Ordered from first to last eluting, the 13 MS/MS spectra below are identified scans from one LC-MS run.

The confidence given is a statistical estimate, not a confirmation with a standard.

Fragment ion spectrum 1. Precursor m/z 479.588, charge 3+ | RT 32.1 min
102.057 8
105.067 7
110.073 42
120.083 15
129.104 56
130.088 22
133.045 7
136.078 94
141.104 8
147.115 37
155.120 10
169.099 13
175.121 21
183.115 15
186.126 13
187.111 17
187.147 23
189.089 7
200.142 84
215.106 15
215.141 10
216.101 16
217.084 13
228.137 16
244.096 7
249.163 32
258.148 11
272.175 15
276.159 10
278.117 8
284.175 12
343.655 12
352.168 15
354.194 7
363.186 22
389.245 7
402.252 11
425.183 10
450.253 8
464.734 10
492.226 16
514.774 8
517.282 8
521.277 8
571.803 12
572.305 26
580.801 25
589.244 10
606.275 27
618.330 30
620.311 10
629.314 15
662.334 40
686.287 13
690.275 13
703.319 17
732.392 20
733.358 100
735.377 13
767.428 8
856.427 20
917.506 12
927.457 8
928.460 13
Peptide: IYNEGKEDVLEK
P(correct): 99%
Other candidates: none found
Calculated mass: 1435.7195 Da; Intensity explained: 32%
Fragment matches: 147.115 y1; 276.159 y2; 389.245 y3; 732.392 y6; 917.506 y8; 580.801 y10++; 662.334 y11++; 129.104 y1-H2O; 130.088 y1-NH3; 258.148 y2-H2O; 450.253 y8-H2O++; 514.774 y9-H2O++; 249.163 a2; 102.057 Imm-E; 136.078 Imm-Y

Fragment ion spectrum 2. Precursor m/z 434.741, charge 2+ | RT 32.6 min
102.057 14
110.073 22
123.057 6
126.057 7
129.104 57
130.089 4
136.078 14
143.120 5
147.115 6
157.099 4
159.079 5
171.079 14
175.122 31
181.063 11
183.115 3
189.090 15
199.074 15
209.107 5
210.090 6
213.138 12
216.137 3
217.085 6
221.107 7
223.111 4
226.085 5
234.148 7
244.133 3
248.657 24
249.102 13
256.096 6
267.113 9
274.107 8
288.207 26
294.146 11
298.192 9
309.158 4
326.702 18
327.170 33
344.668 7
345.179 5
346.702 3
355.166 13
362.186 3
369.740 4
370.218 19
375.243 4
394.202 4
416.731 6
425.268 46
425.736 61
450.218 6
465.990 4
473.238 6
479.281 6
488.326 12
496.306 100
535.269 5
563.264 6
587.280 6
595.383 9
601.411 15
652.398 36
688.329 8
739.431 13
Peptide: EHNISIR
P(correct): 90%
Other candidates: none found
Calculated mass: 867.4563 Da; Intensity explained: 27%; Source protein: Mu transposase C-terminal domain-containing protein (RAK27_18500, A0AAW9K4D1); Protein's organism: Carnobacterium maltaromaticum
Fragment matches: 175.122 y1; 288.207 y2; 375.243 y3; 488.326 y4; 739.431 y6; 370.218 y6++; 267.113 b2; 249.102 b2-H2O; 563.264 b5-H2O; 102.057 a1; 425.736 p-H2O++; 110.073 Imm-H

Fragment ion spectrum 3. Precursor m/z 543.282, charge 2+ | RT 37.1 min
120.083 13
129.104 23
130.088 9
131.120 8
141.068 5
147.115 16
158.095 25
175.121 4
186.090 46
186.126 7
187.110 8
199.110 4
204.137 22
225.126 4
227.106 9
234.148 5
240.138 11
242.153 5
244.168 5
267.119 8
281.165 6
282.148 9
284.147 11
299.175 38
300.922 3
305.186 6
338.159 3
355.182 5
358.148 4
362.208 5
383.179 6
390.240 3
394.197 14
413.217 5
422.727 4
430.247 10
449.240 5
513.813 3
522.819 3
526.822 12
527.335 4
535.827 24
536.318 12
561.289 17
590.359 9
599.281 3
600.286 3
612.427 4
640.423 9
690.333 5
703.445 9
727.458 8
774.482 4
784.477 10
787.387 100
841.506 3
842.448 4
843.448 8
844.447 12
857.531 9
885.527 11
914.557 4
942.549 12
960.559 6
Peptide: NAIPEMPASR
P(correct): 99%
Other candidates: none found
Calculated mass: 1084.5335 Da; Intensity explained: 43%; Source protein: Aspartyl/glutamyl-tRNA(Asn/Gln) amidotransferase subunit B (gatB, A0A2R7ZYQ8); Protein's organism: Carnobacterium divergens
Fragment matches: 175.121 y1; 430.247 y4; 561.289 y5; 690.333 y6; 787.387 y7; 394.197 y7++; 186.090 b2; 299.175 b3; 413.217 y4-NH3; 281.165 b3-H2O; 282.148 b3-NH3; 158.095 a2; 199.110 int PE-CO; 227.106 int PE; 358.148 int PEM

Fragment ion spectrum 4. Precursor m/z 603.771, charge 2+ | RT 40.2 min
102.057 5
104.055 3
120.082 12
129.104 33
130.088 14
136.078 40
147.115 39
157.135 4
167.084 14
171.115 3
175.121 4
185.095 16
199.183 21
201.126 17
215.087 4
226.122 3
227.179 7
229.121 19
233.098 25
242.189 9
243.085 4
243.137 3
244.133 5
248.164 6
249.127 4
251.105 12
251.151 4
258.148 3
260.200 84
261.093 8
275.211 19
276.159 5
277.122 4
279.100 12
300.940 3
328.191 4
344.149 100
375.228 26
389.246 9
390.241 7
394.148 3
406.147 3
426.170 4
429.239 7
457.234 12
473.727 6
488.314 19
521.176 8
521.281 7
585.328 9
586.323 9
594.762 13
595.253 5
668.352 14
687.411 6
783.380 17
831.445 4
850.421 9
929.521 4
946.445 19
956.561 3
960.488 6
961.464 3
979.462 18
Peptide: EMYDFMDKK
P(correct): 99%
Other candidates: none found
Calculated mass: 1205.5097 Da; Intensity explained: 37%; Source protein: Histidine--tRNA ligase (hisS, A0AAW8RCM8); Protein's organism: Carnobacterium divergens
Fragment matches: 147.115 y1; 275.211 y2; 390.241 y3; 521.281 y4; 668.352 y5; 783.380 y6; 946.445 y7; 473.727 y7++; 261.093 b2; 129.104 y1-H2O; 130.088 y1-NH3; 243.085 b2-H2O; 406.147 b3-H2O; 521.176 b4-H2O; 102.057 a1; 233.098 a2; 594.762 p-H2O++; 595.253 p-NH3++; 394.148 int DFM; 426.170 int YDF; 104.055 Imm-M; 120.082 Imm-F; 136.078 Imm-Y

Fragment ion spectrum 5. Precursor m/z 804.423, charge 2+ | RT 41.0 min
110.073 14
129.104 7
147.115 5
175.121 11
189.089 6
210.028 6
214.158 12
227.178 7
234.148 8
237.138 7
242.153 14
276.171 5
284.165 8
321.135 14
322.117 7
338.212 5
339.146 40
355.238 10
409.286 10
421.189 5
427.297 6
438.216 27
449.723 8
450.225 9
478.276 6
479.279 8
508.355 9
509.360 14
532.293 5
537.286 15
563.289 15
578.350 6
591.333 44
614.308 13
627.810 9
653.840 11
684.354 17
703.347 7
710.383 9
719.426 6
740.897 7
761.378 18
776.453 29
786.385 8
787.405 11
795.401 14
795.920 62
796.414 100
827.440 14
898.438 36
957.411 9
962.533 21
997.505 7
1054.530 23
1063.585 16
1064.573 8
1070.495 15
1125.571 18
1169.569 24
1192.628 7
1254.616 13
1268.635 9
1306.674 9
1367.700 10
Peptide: TSINETWGKPAFTR
P(correct): 99%
Other candidates: none found
Calculated mass: 1606.8104 Da; Intensity explained: 20%
Fragment matches: 175.121 y1; 276.171 y2; 591.333 y5; 719.426 y6; 776.453 y7; 962.533 y8; 1063.585 y9; 532.293 y9++; 1192.628 y10; 1306.674 y11; 653.840 y11++; 710.383 y12++; 189.089 b2; 284.165 b3-H2O

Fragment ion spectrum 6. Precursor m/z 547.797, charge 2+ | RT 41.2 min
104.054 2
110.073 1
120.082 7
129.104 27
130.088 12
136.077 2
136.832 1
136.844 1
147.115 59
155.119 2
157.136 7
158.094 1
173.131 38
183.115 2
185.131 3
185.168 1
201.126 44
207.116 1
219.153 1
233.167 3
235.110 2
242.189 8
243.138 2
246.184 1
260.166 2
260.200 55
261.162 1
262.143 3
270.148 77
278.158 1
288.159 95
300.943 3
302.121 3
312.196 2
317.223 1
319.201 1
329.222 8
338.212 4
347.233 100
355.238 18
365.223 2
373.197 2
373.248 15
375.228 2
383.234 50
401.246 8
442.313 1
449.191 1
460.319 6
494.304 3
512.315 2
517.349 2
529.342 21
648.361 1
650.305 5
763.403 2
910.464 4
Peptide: AIFISEDATK
P(correct): 90%
Other candidates: none found
Calculated mass: 1093.5655 Da; Intensity explained: 17%
Fragment matches: 147.115 y1; 319.201 y3; 650.305 y6; 910.464 y8; 185.131 b2; 129.104 y1-H2O; 130.088 y1-NH3; 373.197 y7-H2O++; 157.136 a2; 120.082 Imm-F

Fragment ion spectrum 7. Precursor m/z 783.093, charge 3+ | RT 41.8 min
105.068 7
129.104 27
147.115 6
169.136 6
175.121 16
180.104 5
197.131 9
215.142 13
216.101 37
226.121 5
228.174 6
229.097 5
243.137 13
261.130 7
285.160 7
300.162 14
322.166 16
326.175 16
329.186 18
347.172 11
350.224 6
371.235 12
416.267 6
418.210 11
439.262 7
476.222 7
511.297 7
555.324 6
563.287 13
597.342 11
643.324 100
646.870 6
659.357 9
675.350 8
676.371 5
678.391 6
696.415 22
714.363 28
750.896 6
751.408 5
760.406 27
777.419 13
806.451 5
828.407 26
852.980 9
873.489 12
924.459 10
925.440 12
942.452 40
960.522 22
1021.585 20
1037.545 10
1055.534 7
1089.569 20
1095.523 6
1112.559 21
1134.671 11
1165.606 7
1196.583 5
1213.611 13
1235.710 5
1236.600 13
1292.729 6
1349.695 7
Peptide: VKTAGPAAPVEITGLNNAPQAGDR
P(correct): 99%
Other candidates: none found
Calculated mass: 2346.2292 Da; Intensity explained: 57%
Fragment matches: 175.121 y1; 347.172 y3; 418.210 y4; 643.324 y6; 322.166 y6++; 714.363 y7; 828.407 y8; 942.452 y9; 1055.534 y10; 1112.559 y11; 1213.611 y12; 228.174 b2; 696.415 b8; 1021.585 b11; 511.297 b11++; 1134.671 b12; 1235.710 b13; 1292.729 b14; 646.870 b14++; 852.980 b18++; 1095.523 y11-NH3; 1196.583 y12-NH3; 777.419 p-NH3+++; 169.136 int PV-CO; 197.131 int PV; 215.142 int IT; 226.121 int PQ; 229.097 int NN; 243.137 int EI; 285.160 int GLN; 326.175 int PVE; 439.262 int PVEI
Looks chimeric with: SQLM[+15.9949]ESITNEQLR/2 at m/z 782.90, with 216.101 b2; 329.186 b3; 416.267 y3; 476.222 b4; 659.357 y5; 760.406 y6; 873.489 y7; 960.522 y8; 1089.569 y9; 1236.600 y10; 1349.695 y11

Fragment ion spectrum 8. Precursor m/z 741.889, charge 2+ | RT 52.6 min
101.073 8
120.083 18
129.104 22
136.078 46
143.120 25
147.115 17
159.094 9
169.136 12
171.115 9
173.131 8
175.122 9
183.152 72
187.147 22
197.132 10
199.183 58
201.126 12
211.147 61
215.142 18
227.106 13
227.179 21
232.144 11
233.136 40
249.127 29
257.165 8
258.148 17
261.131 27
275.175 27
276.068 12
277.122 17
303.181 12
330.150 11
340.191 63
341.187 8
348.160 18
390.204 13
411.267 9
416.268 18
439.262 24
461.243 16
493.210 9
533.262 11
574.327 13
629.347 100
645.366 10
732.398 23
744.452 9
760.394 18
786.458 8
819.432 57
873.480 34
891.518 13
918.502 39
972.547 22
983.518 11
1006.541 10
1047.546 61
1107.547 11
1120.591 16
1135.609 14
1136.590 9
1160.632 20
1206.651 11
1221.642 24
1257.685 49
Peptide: EFAYVLNIEEQK
P(correct): 99%
Other candidates: none found
Calculated mass: 1481.7402 Da; Intensity explained: 24%
Fragment matches: 147.115 y1; 275.175 y2; 533.262 y4; 760.394 y6; 873.480 y7; 972.547 y8; 1135.609 y9; 1206.651 y10; 277.122 b2; 348.160 b3; 129.104 y1-H2O; 257.165 y2-H2O; 258.148 y2-NH3; 330.150 b3-H2O; 493.210 b4-H2O; 249.127 a2; 101.073 Imm-Q; 120.083 Imm-F; 136.078 Imm-Y
Looks chimeric with: IIPLEVSSALADQK/2 at m/z 742.43, with 227.179 b2; 390.204 y3; 461.243 y4; 574.327 y5; 645.366 y6; 732.398 y7; 819.432 y8; 918.502 y9; 1047.546 y10; 1160.632 y11; 1257.685 y12

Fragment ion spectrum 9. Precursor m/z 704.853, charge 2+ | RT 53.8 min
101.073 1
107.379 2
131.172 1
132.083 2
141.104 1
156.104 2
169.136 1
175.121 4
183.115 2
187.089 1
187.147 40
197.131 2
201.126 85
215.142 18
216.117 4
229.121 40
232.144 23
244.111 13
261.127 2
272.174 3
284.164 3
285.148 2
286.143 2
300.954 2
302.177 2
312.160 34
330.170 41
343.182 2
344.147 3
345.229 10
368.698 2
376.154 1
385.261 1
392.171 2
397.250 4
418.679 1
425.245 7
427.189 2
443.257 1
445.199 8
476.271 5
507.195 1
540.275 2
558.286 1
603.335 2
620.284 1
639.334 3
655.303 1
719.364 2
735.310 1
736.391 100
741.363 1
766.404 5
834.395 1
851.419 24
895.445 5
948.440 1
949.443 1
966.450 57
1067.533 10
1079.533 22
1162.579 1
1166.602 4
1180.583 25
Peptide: DITLDDPYMIGR
P(correct): 99%
Other candidates: none found
Calculated mass: 1407.6704 Da; Intensity explained: 87%
Fragment matches: 175.121 y1; 232.144 y2; 345.229 y3; 476.271 y4; 639.334 y5; 736.391 y6; 368.698 y6++; 851.419 y7; 966.450 y8; 1079.533 y9; 1180.583 y10; 229.121 b2; 330.170 b3; 443.257 b4; 558.286 b5; 719.364 y6-NH3; 834.395 y7-NH3; 948.440 y8-H2O; 1162.579 y10-H2O; 312.160 b3-H2O; 425.245 b4-H2O; 540.275 b5-H2O; 655.303 b6-H2O; 201.126 a2; 302.177 a3; 187.147 int IT-CO; 197.131 int IT-H2O; 215.142 int IT; 261.127 int PY; 344.147 int LDD; 376.154 int DPY; 392.171 int PYM; 445.199 int TLDD; 507.195 int DPYM; 949.443 y8-H2O M+1
Looks chimeric with: GWVTAEYSMLPR/2 at m/z 705.36, with 244.111 b2; 272.174 y2; 343.182 b3; 385.261 y3; 603.335 y5; 766.404 y6; 895.445 y7; 1067.533 y9; 1166.602 y10

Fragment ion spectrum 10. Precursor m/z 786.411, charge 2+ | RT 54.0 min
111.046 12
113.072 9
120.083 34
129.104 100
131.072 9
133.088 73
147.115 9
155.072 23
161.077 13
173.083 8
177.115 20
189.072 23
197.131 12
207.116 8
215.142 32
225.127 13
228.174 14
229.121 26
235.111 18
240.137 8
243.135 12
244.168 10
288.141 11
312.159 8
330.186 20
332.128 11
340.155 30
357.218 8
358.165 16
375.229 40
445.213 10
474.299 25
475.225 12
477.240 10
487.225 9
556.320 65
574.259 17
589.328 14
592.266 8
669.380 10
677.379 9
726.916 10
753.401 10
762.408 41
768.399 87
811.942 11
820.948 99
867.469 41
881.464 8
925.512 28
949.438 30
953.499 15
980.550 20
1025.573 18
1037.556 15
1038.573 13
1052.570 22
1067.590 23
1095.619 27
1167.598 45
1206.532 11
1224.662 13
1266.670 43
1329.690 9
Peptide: EIDFSIVPDPNTPK
P(correct): 99%
Other candidates: none found
Calculated mass: 1570.7879 Da; Intensity explained: 37%; Source protein: Ribonuclease R (rnr, A0A5F0MHQ2); Protein's organism: Carnobacterium divergens
Fragment matches: 147.115 y1; 244.168 y2; 556.320 y5; 768.399 y7; 867.469 y8; 980.550 y9; 1067.590 y10; 1329.690 y12; 243.135 b2; 358.165 b3; 592.266 b5; 129.104 y1-H2O; 225.127 b2-H2O; 340.155 b3-H2O; 487.225 b4-H2O; 574.259 b5-H2O; 215.142 a2; 312.159 int VPD; 120.083 Imm-F
Looks chimeric with: FSLEGLSTIDSFKK/2 at m/z 786.43, with 235.111 b2; 477.240 b4; 925.512 y8; 1095.619 y10; 1224.662 y11

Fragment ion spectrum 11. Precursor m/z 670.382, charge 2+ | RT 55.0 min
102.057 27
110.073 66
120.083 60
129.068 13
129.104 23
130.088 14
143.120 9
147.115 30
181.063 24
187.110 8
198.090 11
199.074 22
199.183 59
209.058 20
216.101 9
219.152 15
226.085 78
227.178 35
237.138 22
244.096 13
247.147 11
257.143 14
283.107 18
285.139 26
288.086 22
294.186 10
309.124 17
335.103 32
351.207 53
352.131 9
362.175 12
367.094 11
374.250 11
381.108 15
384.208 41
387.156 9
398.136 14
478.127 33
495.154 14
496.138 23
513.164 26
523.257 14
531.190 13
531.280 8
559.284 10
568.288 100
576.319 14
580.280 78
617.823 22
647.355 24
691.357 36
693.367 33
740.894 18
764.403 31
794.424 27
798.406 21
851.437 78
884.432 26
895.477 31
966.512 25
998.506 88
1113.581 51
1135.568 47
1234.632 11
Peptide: IIFATFASNISR
P(correct): 99%
Other candidates: none found
Calculated mass: 1338.7296 Da; Intensity explained: 19%
Fragment matches: 576.319 y5; 647.355 y6; 794.424 y7; 895.477 y8; 966.512 y9; 1113.581 y10; 227.178 b2; 374.250 b3; 559.284 y5-NH3; 199.183 a2; 120.083 Imm-F
Looks chimeric with: ENGDDVFVHFSAIGGDGFK/3 at m/z 670.99, with 147.115 y1; 244.096 b2; 294.186 y2; 351.207 y3; 523.257 y5; 580.280 y6; 693.367 y7; 764.403 y8; 851.437 y9; 998.506 y10; 1135.568 y11; 1234.632 y12

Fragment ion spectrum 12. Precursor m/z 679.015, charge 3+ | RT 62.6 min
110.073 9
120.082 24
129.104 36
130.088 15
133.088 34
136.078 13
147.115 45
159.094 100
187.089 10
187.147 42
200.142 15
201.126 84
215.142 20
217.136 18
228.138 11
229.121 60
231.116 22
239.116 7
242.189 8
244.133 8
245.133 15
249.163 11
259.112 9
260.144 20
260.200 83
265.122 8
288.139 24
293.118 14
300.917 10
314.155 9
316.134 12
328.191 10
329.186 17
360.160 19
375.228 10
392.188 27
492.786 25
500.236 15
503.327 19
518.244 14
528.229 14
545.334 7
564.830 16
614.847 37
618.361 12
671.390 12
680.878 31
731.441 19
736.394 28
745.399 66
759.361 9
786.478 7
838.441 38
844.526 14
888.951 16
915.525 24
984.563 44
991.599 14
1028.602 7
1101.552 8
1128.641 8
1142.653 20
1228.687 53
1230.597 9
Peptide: [-17.0265]-QFTWEMTHFLLDKDIK
P(correct): 99%
Other candidates: none found
Calculated mass: 2033.9921 Da; Intensity explained: 58%
Fragment matches: 147.115 y1; 260.200 y2; 375.228 y3; 503.327 y4; 731.441 y6; 844.526 y7; 991.599 y8; 564.830 y9++; 680.878 y11++; 745.399 y12++; 838.441 y13++; 259.112 b2; 360.160 b3; 129.104 y1-H2O; 130.088 y1-NH3; 242.189 y2-H2O; 736.394 y12-H2O++; 528.229 b4-H2O; 231.116 a2; 201.126 int LD-CO; 229.121 int LD; 239.116 int TH; 244.133 int DK; 260.144 int TW-CO; 288.139 int TW; 316.134 int WE; 110.073 Imm-H; 120.082 Imm-F; 159.094 Imm-W

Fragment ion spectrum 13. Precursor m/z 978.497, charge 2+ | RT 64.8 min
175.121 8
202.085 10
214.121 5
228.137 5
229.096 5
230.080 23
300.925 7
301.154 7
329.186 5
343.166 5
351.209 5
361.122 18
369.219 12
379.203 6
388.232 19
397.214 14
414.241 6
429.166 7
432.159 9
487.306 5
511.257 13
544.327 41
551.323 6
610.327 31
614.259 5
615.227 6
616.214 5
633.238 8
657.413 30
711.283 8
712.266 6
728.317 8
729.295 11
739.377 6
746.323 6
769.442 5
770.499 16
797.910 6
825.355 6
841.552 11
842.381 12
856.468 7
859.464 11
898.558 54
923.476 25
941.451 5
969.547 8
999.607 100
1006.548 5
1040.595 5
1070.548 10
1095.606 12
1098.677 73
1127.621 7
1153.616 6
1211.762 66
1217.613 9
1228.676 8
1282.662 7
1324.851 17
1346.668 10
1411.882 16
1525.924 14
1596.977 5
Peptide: [-17.0265]-QATINVEFFPVM[+15.9949]AGSAFK
P(correct): 90%
Other candidates: none found
Calculated mass: 1954.9499 Da; Intensity explained: 17%
Fragment matches: 923.476 y9; 1070.548 y10; 1217.613 y11; 1346.668 y12; 397.214 b4; 511.257 b5; 610.327 b6; 739.377 b7; 1006.548 y10-CH4SO; 1153.616 y11-CH4SO; 1282.662 y12-CH4SO; 379.203 b4-H2O; 369.219 a4

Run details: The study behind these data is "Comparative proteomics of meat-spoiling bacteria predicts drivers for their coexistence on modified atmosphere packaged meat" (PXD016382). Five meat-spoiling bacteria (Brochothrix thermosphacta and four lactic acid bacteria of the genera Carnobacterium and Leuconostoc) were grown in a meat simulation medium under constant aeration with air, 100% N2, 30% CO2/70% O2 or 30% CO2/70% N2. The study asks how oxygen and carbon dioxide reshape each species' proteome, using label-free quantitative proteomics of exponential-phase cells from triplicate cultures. Experimental condition: material: bacterial cells; medium: meat simulation medium; time: exponential growth phase. The protease here was trypsin. Run on Q Exactive HF-X, fragmented with HCD.